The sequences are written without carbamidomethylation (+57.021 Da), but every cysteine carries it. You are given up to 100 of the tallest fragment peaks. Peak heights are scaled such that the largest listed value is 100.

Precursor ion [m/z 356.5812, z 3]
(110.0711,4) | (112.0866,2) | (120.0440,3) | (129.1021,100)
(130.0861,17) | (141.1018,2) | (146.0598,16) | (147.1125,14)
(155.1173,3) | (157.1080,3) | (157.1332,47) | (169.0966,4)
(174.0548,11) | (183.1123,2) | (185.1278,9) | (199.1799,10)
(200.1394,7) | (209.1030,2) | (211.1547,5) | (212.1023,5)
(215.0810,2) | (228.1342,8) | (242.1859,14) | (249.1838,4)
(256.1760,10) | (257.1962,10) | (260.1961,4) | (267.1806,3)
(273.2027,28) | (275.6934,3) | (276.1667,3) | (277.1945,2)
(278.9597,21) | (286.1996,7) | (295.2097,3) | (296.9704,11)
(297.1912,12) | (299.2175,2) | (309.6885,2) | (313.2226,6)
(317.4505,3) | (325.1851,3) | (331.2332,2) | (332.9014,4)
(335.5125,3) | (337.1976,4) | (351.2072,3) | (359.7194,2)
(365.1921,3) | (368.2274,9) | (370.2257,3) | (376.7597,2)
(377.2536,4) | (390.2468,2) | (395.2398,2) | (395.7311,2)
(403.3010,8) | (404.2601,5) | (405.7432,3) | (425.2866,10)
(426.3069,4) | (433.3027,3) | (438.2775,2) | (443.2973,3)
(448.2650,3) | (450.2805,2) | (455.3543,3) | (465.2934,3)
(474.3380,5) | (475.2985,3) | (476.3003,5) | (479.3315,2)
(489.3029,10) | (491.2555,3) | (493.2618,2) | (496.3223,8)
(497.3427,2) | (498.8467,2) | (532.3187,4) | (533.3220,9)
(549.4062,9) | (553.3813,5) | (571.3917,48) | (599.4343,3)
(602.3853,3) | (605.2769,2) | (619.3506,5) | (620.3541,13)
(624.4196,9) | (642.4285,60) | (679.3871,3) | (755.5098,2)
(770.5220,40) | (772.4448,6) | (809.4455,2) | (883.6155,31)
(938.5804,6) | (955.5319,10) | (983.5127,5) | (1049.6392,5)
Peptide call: ALLKAPAKKK 99%
Monoisotopic mass: 1066.7226 Da
Intensity explained: 50%
Cleavages seen: 8 of 9
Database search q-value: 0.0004
Source protein: Leydig cell tumor 10 kDa protein homolog (C19orf53, Q9UNZ5)
Neutral mass: 1066.722 Da
Stretches of unproven order: none
Ions assigned: 129.1021 y1-H2O | 130.0861 y1-NH3 | 147.1125 y1 | 157.1332 a2 | 185.1278 b2 | 257.1962 y2-H2O | 286.1996 y5++ | 295.2097 y8+++ | 297.1912 internal-KAP | 313.2226 internal-LKA | 332.9014 y9+++ | 368.2274 internal-KAPA | 377.2536 y7-NH3++ | 403.3010 y3 | 425.2866 internal-PAKK | 426.3069 b4 | 474.3380 y4 | 479.3315 b5-H2O | 497.3427 b5 | 498.8467 y9++ | 571.3917 y5 | 642.4285 y6 | 770.5220 y7

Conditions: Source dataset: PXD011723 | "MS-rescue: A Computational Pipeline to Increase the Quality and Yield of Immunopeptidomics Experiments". Species: Homo sapiens. There was no protease digestion in this experiment. The instrument was Orbitrap Fusion Lumos.